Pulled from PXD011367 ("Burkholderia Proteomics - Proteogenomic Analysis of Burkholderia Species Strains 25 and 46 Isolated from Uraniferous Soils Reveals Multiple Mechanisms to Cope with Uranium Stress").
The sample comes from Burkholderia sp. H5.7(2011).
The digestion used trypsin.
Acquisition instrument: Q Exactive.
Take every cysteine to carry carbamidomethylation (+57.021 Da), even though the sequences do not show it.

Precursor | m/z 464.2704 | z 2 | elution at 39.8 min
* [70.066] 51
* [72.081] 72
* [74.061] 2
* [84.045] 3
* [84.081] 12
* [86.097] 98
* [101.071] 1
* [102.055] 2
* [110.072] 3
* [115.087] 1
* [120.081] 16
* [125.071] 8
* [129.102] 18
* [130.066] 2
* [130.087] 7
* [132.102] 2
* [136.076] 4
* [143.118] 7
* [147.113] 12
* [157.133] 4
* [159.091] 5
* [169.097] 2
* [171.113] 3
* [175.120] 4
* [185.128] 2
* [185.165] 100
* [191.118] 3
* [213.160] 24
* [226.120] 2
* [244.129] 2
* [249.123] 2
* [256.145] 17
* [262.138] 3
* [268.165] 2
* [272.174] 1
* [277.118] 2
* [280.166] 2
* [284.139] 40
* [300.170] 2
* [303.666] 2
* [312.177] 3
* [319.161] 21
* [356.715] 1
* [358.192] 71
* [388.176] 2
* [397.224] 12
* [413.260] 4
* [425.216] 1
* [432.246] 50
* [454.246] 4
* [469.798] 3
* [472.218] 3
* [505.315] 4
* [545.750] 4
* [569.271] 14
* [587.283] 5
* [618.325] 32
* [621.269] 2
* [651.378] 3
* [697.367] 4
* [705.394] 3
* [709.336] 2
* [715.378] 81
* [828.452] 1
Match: VLPWLGDK
Reliability: 0.99
Modifications: none
Chemical formula: C45H70N10O11
Calculated mass: 926.5226 Da
Intensity explained: 87%
Backbone bonds with an ion: 6 of 7
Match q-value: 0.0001
Neutral mass: 926.526 Da
What each peak is:
* [70.066] 51 (imm(P))
* [72.081] 72 (imm(V))
* [74.061] 2 (unknown)
* [84.045] 3 (unknown)
* [84.081] 12 (imm(K-NH3))
* [86.097] 98 (imm(L/I))
* [101.071] 1 (unknown)
* [102.055] 2 (unknown)
* [110.072] 3 (unknown)
* [115.087] 1 (unknown)
* [120.081] 16 (unknown)
* [125.071] 8 (unknown)
* [129.102] 18 (y1-H2O)
* [130.066] 2 (unknown)
* [130.087] 7 (y1-NH3)
* [132.102] 2 (unknown)
* [136.076] 4 (unknown)
* [143.118] 7 (internal LG-CO)
* [147.113] 12 (y1)
* [157.133] 4 (unknown)
* [159.091] 5 (imm(W))
* [169.097] 2 (unknown)
* [171.113] 3 (internal LG)
* [175.120] 4 (unknown)
* [185.128] 2 (unknown)
* [185.165] 100 (a2)
* [191.118] 3 (unknown)
* [213.160] 24 (b2)
* [226.120] 2 (unknown)
* [244.129] 2 (y2-H2O)
* [249.123] 2 (unknown)
* [256.145] 17 (internal PW-CO)
* [262.138] 3 (y2)
* [268.165] 2 (unknown)
* [272.174] 1 (internal WL-CO)
* [277.118] 2 (unknown)
* [280.166] 2 (unknown)
* [284.139] 40 (internal PW)
* [300.170] 2 (internal WL)
* [303.666] 2 (unknown)
* [312.177] 3 (unknown)
* [319.161] 21 (y3)
* [356.715] 1 (unknown)
* [358.192] 71 (y6²⁺)
* [388.176] 2 (unknown)
* [397.224] 12 (internal LPW)
* [413.260] 4 (unknown)
* [425.216] 1 (unknown)
* [432.246] 50 (y4)
* [454.246] 4 (internal PWLG)
* [469.798] 3 (unknown)
* [472.218] 3 (internal WLGD)
* [505.315] 4 (unknown)
* [545.750] 4 (unknown)
* [569.271] 14 (internal PWLGD)
* [587.283] 5 (unknown)
* [618.325] 32 (y5)
* [621.269] 2 (unknown)
* [651.378] 3 (unknown)
* [697.367] 4 (y6-H2O)
* [705.394] 3 (unknown)
* [709.336] 2 (unknown)
* [715.378] 81 (y6)
* [828.452] 1 (unknown)